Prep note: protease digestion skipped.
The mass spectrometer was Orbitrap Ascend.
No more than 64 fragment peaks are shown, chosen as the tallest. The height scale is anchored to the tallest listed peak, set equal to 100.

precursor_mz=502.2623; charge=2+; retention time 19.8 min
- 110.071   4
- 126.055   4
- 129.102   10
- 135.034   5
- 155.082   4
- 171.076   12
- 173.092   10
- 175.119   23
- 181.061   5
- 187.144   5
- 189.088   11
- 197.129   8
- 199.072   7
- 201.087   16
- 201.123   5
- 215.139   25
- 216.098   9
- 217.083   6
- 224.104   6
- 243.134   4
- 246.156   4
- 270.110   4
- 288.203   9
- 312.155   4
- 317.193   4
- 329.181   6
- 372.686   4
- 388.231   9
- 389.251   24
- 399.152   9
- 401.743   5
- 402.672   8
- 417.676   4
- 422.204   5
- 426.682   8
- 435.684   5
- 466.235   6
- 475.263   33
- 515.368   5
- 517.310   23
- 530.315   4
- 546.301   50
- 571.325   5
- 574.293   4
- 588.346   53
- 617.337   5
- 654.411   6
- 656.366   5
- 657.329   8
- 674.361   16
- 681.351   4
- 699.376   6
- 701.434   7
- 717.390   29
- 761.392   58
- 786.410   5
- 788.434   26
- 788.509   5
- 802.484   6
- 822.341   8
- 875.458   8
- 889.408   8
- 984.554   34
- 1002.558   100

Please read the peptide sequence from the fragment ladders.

The neutral mass of the precursor (m/z 502.2623, 2+) is 1002.510 Da.

The y ladder begins at 19.018 (water plus a proton) and is read from the C-terminus:
y1 175.119: +156.101 = R
y2 246.156: +71.037 = A
y3 317.193: +71.037 = A
y4 388.231: +71.038 = A
y5 475.263: +87.032 = S
y6 546.301: +71.038 = A
y7 674.361: +128.060 = Q
y8 761.392: +87.031 = S
From the last y ion to the intact peptide (MH+): 242.13 = possibly E + L/I, or K + N (order not shown)

That gives (242.13 Da)SQASAAAR; these steps do not settle the rest.

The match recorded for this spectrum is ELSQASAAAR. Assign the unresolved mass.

Gap 242.13 -> EL (242.127)
Total: 1002.509 Da calculated, 1002.510 Da from the precursor.

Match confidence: 99%
What each peak is:
175.119: y1
215.139: a2
243.134: b2
246.156: y2
312.155: b3-H2O
317.193: y3
329.181: int(LSQ)
372.686: y8-NH3 2+
388.231: y4
475.263: y5
546.301: y6
657.329: y7-NH3
674.361: y7
761.392: y8
Probable co-eluting peptide: ESAEAQTIR, 2+, precursor 502.76. Ions: b2 217.083, y2 288.203, y3 389.251, y4 517.310, y5 588.346, y6 717.390, y8 875.458